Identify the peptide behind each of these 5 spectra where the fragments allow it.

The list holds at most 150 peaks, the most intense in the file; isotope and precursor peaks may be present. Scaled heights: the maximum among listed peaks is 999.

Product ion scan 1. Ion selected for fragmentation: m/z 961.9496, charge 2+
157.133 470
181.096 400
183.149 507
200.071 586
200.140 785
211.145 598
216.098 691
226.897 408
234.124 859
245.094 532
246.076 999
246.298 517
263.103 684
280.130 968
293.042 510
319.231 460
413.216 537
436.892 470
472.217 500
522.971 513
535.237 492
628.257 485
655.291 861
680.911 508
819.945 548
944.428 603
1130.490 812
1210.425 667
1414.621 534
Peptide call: AIGNGC(cam)VSANEGVDSLVNF
Est. probability: 60%
Fragment annotation: 157.133 -> a2; 263.103 -> y2-NH3; 280.130 -> y2; 413.216 -> b5; 655.291 -> b7-NH3; 944.428 -> b10; 1130.490 -> b12

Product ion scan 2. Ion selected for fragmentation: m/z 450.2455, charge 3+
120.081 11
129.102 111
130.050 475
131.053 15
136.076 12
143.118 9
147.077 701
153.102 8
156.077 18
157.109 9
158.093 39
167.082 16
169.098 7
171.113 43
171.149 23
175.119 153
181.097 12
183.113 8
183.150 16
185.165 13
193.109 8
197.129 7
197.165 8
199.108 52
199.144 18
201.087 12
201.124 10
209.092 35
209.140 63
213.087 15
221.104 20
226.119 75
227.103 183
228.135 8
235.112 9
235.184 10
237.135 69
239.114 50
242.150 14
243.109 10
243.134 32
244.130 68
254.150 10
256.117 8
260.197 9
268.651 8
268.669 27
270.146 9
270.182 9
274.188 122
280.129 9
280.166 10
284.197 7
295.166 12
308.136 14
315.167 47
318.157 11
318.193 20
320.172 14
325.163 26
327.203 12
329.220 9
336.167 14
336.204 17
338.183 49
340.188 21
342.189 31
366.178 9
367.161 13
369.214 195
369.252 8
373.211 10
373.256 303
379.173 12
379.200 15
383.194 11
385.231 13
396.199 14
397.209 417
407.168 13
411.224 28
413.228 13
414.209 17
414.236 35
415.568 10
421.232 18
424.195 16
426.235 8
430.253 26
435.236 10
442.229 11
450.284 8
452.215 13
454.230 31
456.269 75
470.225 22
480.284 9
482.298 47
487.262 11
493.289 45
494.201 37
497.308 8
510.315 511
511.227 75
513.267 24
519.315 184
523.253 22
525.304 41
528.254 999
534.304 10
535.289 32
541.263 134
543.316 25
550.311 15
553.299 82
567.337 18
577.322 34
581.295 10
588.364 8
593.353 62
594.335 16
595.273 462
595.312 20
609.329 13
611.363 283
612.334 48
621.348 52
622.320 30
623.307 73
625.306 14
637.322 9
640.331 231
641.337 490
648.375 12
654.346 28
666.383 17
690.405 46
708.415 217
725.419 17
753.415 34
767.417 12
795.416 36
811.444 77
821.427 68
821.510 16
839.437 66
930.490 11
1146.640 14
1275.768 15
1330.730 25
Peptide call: unknown

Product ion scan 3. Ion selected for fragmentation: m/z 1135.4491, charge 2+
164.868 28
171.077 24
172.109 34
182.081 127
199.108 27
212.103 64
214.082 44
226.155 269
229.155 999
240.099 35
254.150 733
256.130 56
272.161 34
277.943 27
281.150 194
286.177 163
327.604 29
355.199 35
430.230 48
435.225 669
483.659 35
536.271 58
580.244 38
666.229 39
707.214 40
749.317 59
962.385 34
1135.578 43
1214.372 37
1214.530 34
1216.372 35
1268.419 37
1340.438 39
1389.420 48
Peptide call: not identified

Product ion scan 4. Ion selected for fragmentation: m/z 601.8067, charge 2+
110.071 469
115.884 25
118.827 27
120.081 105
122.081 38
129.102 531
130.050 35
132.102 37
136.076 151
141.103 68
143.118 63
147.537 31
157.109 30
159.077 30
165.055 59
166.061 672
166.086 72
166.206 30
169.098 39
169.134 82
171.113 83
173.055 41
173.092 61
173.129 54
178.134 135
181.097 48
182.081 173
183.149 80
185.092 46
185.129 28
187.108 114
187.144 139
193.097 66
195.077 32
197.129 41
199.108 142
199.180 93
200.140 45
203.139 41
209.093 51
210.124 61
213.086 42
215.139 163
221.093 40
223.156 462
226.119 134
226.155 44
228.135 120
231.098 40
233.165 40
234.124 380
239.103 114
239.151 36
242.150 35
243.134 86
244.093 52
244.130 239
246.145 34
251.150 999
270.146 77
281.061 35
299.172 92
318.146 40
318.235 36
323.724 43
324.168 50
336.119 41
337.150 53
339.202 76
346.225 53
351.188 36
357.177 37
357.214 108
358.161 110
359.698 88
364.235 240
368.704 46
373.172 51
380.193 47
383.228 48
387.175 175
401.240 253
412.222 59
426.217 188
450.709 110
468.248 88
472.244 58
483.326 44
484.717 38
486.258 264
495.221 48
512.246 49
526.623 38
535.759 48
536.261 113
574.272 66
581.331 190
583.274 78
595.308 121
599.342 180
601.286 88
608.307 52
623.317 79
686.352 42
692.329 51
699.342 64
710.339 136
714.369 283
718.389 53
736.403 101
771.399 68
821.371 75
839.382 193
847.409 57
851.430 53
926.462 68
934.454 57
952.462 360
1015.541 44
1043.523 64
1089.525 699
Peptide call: IHLEDKLDGY
Est. probability: 99%
Fragment annotation: 110.071 -> imm H; 136.076 -> imm Y; 182.081 -> y1; 221.093 -> y2-H2O; 223.156 -> a2; 239.103 -> y2; 251.150 -> b2; 336.119 -> y3-H2O; 346.225 -> b3-H2O; 357.214 -> int DKL; 358.161 -> int LED; 359.698 -> b6-H2O++; 364.235 -> b3; 368.704 -> b6++; 373.172 -> int EDK; 380.193 -> int HLE; 472.244 -> int DKLD; 486.258 -> int LEDK; 495.221 -> int HLED; 536.261 -> y9-H2O++; 595.308 -> y5; 608.307 -> b5; 692.329 -> y6-H2O; 710.339 -> y6; 718.389 -> b6-H2O; 736.403 -> b6; 821.371 -> y7-H2O; 839.382 -> y7; 934.454 -> y8-H2O; 952.462 -> y8; 1089.525 -> y9

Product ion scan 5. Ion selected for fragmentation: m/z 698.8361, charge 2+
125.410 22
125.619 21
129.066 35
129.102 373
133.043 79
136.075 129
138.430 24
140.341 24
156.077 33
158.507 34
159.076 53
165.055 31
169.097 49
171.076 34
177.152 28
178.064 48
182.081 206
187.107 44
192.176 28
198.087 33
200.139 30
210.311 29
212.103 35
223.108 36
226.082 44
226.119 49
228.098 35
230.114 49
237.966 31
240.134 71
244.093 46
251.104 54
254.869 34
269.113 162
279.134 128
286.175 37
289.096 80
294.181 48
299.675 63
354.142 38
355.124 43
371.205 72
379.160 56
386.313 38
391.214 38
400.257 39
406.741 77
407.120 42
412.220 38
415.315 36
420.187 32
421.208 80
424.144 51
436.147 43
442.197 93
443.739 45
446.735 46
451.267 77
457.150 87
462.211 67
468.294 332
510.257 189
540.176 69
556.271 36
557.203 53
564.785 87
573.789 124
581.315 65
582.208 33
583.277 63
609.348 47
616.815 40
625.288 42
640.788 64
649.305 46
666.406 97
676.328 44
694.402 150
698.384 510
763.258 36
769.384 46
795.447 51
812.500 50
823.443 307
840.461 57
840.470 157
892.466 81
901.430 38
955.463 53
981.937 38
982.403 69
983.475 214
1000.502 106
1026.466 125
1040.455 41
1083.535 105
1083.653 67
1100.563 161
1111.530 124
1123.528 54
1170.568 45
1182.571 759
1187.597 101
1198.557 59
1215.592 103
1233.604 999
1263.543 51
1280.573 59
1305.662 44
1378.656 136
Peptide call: VDRARIEC(cam)QSY
Est. probability: 99%
Fragment annotation: 133.043 -> imm C(cam); 136.075 -> imm Y; 182.081 -> y1; 187.107 -> a2; 251.104 -> y2-H2O; 269.113 -> y2; 299.675 -> b5++; 371.205 -> b3; 379.160 -> y3-H2O; 540.176 -> y4-NH3; 556.271 -> b9-NH3++; 557.203 -> y4; 564.785 -> b9++; 581.315 -> b5-NH3; 583.277 -> y9-NH3++; 640.788 -> y10-NH3++; 649.305 -> y10++; 694.402 -> b6-NH3; 823.443 -> b7-NH3; 840.470 -> b7; 983.475 -> b8-NH3; 1000.502 -> b8; 1026.466 -> y8; 1111.530 -> b9-NH3; 1182.571 -> y9; 1187.597 -> a10; 1198.557 -> b10-NH3; 1215.592 -> b10; 1280.573 -> y10-NH3

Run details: Sampled organism(s): Caenorhabditis elegans. The proteins had been digested by chymotrypsin.